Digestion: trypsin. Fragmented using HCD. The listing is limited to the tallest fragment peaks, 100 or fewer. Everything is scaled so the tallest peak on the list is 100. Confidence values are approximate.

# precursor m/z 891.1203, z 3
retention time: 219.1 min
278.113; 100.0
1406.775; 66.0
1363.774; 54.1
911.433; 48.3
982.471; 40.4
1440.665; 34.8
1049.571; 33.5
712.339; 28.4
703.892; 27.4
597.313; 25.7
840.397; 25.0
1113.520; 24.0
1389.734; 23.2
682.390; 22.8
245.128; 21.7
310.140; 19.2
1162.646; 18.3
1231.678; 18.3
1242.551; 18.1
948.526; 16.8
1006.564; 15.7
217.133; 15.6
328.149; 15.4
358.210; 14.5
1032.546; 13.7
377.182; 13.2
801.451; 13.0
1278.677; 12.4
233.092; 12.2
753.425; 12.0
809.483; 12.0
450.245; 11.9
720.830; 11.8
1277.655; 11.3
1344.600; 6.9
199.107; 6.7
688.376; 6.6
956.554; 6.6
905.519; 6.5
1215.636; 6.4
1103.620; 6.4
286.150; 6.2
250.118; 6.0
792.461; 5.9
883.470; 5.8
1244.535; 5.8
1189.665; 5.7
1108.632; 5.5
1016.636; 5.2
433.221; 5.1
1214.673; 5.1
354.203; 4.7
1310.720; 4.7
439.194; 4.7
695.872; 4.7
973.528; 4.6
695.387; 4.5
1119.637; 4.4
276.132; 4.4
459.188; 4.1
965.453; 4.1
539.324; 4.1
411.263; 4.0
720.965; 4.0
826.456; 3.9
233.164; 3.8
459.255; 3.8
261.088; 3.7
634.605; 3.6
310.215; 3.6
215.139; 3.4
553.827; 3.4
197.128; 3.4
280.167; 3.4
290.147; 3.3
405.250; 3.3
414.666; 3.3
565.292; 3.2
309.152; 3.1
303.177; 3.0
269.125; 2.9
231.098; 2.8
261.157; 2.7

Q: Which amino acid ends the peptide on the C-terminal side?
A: R, that is, arginine.

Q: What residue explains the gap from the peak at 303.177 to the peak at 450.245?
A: The spacing comes out at 147.068. That corresponds to phenylalanine (F), residue mass 147.068.

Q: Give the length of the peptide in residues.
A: Peptide length = 22 residues.

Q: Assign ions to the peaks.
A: y2+ +QR 303.177, y3+ +F 450.245, y4+ +F 597.313, y5+ +D 712.339, y6+ +Q 840.397, y7+ +A 911.433, y8+ +A 982.471, y9+ +M 1113.520, y10+ +E 1242.551, y12+ +PT 1440.665, y12++ 720.830, b7+ 809.483, b7++ 405.250, b8+ +F 956.554, b9+ +F 1103.620, b10+ +Q 1231.678, y2-NH3+ 286.150, y3-NH3+ 433.221, y8-NH3+ 965.453, b7-NH3+ 792.461, b11-H2O+ 1310.720, internal PTE-H2O 310.140, internal PTE 328.149, internal PTEM 459.188

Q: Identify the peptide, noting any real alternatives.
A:
#1 [+43.0058]-LPVTINKFFQPTEMAAQDFFQR [good, 95%]

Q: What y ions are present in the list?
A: y2, y3, y4, y5, y6, y7, y8, y9, y10 and y12.